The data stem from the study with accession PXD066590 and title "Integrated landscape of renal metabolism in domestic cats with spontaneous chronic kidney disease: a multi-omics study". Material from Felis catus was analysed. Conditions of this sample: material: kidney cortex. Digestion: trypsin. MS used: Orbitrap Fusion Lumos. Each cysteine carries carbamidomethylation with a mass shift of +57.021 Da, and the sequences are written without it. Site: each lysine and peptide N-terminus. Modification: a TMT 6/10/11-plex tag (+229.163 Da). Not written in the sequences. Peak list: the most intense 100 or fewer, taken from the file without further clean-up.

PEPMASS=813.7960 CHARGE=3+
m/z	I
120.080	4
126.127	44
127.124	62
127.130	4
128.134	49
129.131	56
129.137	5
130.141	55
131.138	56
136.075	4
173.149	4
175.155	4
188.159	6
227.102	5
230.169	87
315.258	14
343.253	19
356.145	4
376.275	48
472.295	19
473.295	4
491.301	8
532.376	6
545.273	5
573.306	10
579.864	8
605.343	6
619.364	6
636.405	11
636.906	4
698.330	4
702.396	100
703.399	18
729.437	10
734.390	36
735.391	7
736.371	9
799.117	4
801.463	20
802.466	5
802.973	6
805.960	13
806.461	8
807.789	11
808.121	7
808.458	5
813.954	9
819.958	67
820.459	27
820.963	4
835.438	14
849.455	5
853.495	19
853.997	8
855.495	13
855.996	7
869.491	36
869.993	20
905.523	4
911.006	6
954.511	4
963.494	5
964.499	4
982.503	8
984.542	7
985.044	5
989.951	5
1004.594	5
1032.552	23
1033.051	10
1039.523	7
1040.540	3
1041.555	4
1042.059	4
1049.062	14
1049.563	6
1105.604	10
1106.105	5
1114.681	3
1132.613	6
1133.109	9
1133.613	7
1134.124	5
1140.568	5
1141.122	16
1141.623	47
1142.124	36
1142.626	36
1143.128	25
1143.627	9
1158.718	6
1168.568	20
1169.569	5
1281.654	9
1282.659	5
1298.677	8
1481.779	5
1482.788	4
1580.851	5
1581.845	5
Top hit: IEFDTFGELKVPNDK
Conf.: 99%
PTMs: only the fixed ones
Molecular formula: C104[13C]12H182N21[15N]3O32
Error: -0.2 ppm
Explained intensity: 74%
Cleavages seen: 14 of 14
Source protein: Fumarate hydratase, mitochondrial (FH, A0ABI7WHS5)
Species: Felis catus
Precursor neutral mass: 2438.366 Da
Order not fixed by the main ion series: none
Interpreted peaks: y1 376.275, y2 491.301, y3 605.343, y4 702.396, y5 801.463, y6 1158.718, y6 2+ 579.864, y7 2+ 636.405, y9 2+ 729.437, y10 2+ 802.973, y11 2+ 853.495, y12 2+ 911.006, y13 2+ 984.542, y14 2+ 1049.062, b1 343.253, b2 472.295, b3 619.364, b4 734.390, b5 835.438, b6 982.503, b7 1039.523, b8 1168.568, b9 1281.654, b10 2+ 819.958, b11 2+ 869.491, b14 2+ 1032.552, y14-NH3 2+ 1040.540, a1 315.258, a6 954.511, a8 1140.568, precursor-H2O 3+ 807.789, F immonium 120.080, intact tag 230.169, reporter 126.127, reporter 127.124, reporter 127.130, reporter 128.134, reporter 129.131, reporter 129.137, reporter 130.141, reporter 131.138, b2 13C 473.295, y7 2+ 13C 636.906, y4 13C 703.399, b4 13C 735.391, y5 13C 802.466, precursor-H2O 3+ 13C 808.121, precursor-H2O 3+ 13C2 808.458, b10 2+ 13C 820.459, b10 2+ 13C2 820.963, y11 2+ 13C 853.997, b11 2+ 13C 869.993, y13 2+ 13C 985.044, b14 2+ 13C 1033.051, y14 2+ 13C 1049.563, b8 13C 1169.569, b9 13C 1282.659